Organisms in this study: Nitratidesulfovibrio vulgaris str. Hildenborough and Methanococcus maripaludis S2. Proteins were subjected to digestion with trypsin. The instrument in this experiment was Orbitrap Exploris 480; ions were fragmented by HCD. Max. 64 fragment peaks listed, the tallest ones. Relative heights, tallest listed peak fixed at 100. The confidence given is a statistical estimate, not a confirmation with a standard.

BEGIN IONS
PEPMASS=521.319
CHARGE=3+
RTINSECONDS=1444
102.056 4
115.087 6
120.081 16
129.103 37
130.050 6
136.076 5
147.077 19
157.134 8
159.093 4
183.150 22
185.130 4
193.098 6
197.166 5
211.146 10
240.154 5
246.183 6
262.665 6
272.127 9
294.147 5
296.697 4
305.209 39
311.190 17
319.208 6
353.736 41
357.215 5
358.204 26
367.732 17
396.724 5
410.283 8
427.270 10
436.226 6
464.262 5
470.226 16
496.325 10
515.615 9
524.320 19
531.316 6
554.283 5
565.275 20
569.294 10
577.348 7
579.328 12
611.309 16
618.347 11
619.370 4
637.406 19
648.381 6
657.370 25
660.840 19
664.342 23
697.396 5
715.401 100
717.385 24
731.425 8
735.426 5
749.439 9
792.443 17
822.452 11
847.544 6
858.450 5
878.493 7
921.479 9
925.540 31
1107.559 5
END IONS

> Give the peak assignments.
246.183 y2, 531.316 y5, 618.347 y6, 715.401 y7, 358.204 y7^2+, 925.540 y9, 427.270 b4, 524.320 b5, 262.665 b5^2+, 637.406 b6, 319.208 b6^2+, 367.732 b7^2+, 847.544 b8, 129.103 y1-H2O, 357.215 y3-H2O, 697.396 y7-H2O, 496.325 a5, 470.226 PSGVE internal, 569.294 PSGVEV internal, 102.056 imm(E)

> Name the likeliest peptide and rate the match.
IGKQPIPIPSGVEVK [0.99]
Looks chimeric with: ALAAHIATFQ, 2+, precursor 521.79. Ions: 147.077 y1, 185.130 b2, 294.147 y2, 464.262 b5, 577.348 b6, 648.381 b7, 749.439 b8, 858.450 y8